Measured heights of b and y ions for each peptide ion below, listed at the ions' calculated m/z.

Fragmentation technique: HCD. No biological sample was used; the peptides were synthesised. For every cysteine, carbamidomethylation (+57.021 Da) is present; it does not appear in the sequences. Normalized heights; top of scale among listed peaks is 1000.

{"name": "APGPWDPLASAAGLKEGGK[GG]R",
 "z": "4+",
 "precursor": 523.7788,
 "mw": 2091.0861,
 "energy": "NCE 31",
 "peakList": [[169.097, 40, "b(2)"], [175.119, 40, "y(1)"], [226.119, 40, "b(3)"], [343.865, 20, "y(9)(3+)"], [394.722, 100, "y(6)(2+)"], [451.264, 50, "y(7)(2+)"], [479.775, 320, "y(8)(2+)"], [490.279, 60, "y(14)(3+)"], [509.251, 30, "b(5)"], [515.294, 530, "y(9)(2+)"], [531.300, 150, "y(4)"], [550.812, 340, "y(10)(2+)"], [594.328, 730, "y(11)(2+)"], [624.278, 410, "b(6)"], [629.847, 1000, "y(12)(2+)"], [660.342, 230, "y(5)"], [686.389, 110, "y(13)(2+)"], [721.330, 250, "b(7)"], [734.915, 60, "y(14)(2+)"], [788.437, 90, "y(6)"], [834.414, 270, "b(8)"], [905.452, 100, "b(9)"], [958.543, 50, "y(8)"]]}

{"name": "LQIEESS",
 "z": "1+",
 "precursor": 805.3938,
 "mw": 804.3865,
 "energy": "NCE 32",
 "peakList": [[106.050, 30, "y(1)"], [193.082, 50, "y(2)"], [242.150, 1000, "b(2)"], [322.124, 50, "y(3)"], [355.234, 170, "b(3)"], [451.167, 20, "y(4)"], [484.277, 70, "b(4)"], [564.251, 30, "y(5)"], [613.319, 30, "b(5)"]]}

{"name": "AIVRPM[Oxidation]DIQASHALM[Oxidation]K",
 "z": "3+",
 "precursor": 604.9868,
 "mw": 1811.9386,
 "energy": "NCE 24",
 "peakList": [[147.113, 260, "y(1)"], [185.128, 420, "b(2)"], [294.148, 150, "y(2)"], [308.168, 140, "y(5)(2+)"], [351.684, 110, "y(6)(2+)"], [387.202, 290, "y(7)(2+)"], [400.210, 220, "b(7)(2+)"], [407.232, 170, "y(3)"], [440.298, 110, "b(4)"], [451.232, 250, "y(8)(2+)"], [456.752, 400, "b(8)(2+)"], [478.269, 140, "y(4)"], [507.774, 1000, "y(9)(2+)"], [520.781, 440, "b(9)(2+)"], [556.300, 410, "b(10)(2+)"], [599.816, 60, "b(11)(2+)"], [615.328, 360, "y(5)"], [668.346, 180, "b(12)(2+)"], [687.331, 210, "y(12)(2+)"], [702.360, 540, "y(6)"], [703.864, 290, "b(13)(2+)"], [760.406, 290, "b(14)(2+)"], [765.382, 150, "y(13)(2+)"], [773.397, 650, "y(7)"], [799.413, 820, "b(7)"], [814.916, 990, "y(14)(2+)"], [833.924, 560, "b(15)(2+)"], [871.458, 60, "y(15)(2+)"], [901.456, 350, "y(8)"], [912.497, 410, "b(8)"], [1040.556, 120, "b(9)"], [1198.625, 110, "b(11)"]]}

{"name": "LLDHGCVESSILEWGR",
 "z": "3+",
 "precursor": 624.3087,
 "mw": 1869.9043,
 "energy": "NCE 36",
 "peakList": [[175.119, 140, "y(1)"], [227.175, 40, "b(2)"], [232.140, 90, "y(2)"], [330.677, 20, "y(5)(2+)"], [418.220, 570, "y(3)"], [462.716, 80, "b(8)(2+)"], [479.261, 60, "b(4)"], [536.283, 80, "b(5)"], [547.262, 570, "y(4)"], [660.346, 1000, "y(5)"], [668.322, 70, "y(11)(2+)"], [696.313, 260, "b(6)"], [773.430, 200, "y(6)"], [795.382, 240, "b(7)"], [860.462, 150, "y(7)"], [924.424, 180, "b(8)"], [947.495, 240, "y(8)"], [1011.456, 40, "b(9)"], [1076.537, 40, "y(9)"], [1098.488, 90, "b(10)"], [1211.573, 10, "b(11)"]]}

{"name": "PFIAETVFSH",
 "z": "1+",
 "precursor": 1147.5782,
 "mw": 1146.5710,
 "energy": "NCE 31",
 "peakList": [[156.077, 410, "y(1)"], [243.109, 510, "y(2)"], [245.128, 1000, "b(2)"], [358.213, 810, "b(3)"], [390.177, 450, "y(3)"], [429.250, 530, "b(4)"], [489.246, 240, "y(4)"], [558.292, 630, "b(5)"], [590.293, 260, "y(5)"], [659.340, 550, "b(6)"], [719.336, 120, "y(6)"], [758.408, 150, "b(7)"], [790.373, 180, "y(7)"]]}

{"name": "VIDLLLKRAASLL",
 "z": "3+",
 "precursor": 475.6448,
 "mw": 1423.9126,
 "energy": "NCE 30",
 "peakList": [[132.102, 350, "y(1)"], [213.160, 190, "b(2)"], [245.186, 60, "y(2)"], [328.187, 160, "b(3)"], [436.290, 40, "y(8)(2+)"], [441.271, 90, "b(4)"], [476.321, 630, "b(8)(2+)"], [492.832, 140, "y(9)(2+)"], [549.374, 230, "y(10)(2+)"], [554.355, 30, "b(5)"], [590.874, 40, "b(11)(2+)"], [606.887, 1000, "y(11)(2+)"], [630.393, 70, "y(6)"], [647.416, 20, "b(12)(2+)"], [663.429, 660, "y(12)(2+)"], [758.488, 170, "y(7)"], [871.572, 180, "y(8)"], [984.656, 70, "y(9)"]]}

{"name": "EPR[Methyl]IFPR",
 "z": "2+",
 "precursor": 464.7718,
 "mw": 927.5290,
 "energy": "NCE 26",
 "peakList": [[400.250, 1000, "y(6)(2+)"], [419.240, 20, "y(3)"], [532.324, 20, "y(4)"], [657.372, 10, "b(5)"]]}

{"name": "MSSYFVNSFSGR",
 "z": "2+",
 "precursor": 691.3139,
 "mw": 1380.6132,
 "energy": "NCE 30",
 "peakList": [[175.119, 80, "y(1)"], [219.080, 170, "b(2)"], [232.140, 50, "y(2)"], [306.112, 80, "b(3)"], [319.172, 100, "y(3)"], [466.241, 120, "y(4)"], [469.175, 10, "b(4)"], [553.273, 220, "y(5)"], [667.316, 830, "y(6)"], [766.384, 940, "y(7)"], [913.453, 1000, "y(8)"], [1076.516, 320, "y(9)"], [1163.548, 430, "y(10)"], [1250.580, 250, "y(11)"]]}